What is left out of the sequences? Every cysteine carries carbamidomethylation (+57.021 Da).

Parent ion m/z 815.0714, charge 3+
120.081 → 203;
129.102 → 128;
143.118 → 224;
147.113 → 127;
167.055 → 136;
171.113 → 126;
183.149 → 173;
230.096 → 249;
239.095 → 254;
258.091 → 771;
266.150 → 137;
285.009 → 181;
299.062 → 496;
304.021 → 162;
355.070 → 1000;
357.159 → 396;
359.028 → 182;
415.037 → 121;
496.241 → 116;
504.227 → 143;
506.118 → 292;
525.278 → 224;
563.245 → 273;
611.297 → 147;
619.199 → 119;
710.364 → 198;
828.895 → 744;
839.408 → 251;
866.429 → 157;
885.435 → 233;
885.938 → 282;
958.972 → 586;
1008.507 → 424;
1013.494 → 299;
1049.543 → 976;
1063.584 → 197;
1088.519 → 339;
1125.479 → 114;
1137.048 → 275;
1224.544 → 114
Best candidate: no confident match

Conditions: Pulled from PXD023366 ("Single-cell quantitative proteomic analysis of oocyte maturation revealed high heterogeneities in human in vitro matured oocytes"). Organism(s): Homo sapiens. Recorded for this sample: material: oocyte (single cell); time: germinal vesicle stage; treatment: none (immature). Cleavage enzyme: trypsin. Fragmentation: HCD; instrument: Q Exactive HF.